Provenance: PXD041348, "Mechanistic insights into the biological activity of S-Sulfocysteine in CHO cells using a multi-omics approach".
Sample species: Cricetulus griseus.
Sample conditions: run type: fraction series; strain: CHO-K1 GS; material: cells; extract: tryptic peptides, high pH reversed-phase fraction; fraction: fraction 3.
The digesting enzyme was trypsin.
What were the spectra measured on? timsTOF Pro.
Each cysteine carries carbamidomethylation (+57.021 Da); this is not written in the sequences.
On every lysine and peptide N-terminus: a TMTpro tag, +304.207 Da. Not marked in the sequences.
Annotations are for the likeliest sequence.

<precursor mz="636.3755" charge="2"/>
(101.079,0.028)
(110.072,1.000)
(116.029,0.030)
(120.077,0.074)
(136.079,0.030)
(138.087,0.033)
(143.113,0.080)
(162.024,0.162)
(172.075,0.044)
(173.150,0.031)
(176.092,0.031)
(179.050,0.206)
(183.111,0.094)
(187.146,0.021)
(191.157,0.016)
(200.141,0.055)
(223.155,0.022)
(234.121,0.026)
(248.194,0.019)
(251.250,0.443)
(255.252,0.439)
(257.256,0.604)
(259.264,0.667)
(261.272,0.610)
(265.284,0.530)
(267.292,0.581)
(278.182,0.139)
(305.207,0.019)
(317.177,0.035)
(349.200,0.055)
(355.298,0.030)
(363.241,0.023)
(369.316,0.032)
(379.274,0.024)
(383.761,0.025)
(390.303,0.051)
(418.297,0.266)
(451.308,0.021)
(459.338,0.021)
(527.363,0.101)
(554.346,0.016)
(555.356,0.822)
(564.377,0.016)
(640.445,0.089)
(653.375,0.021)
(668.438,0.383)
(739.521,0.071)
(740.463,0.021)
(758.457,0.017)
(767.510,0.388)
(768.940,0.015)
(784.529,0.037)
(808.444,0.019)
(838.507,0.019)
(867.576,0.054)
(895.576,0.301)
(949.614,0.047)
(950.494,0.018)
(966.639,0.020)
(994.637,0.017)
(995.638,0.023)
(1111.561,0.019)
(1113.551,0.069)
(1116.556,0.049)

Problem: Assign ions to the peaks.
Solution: 179.050 -> y1 +C | 418.297 -> b1 +L | 555.356 -> b2 +H | 668.438 -> b3 +I | 767.510 -> b4 +V | 895.576 -> b5 +Q | 994.637 -> b6 +V | 390.303 -> a1 | 527.363 -> a2 | 640.445 -> a3 | 867.576 -> a5 | 966.639 -> a6 | 110.072 -> immonium H

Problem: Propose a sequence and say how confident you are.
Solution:
- LHIVQVVC | 99%

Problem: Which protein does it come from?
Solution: Chloride intracellular channel protein (Clic1, A0A9J7HCK9), residues 195 to 202.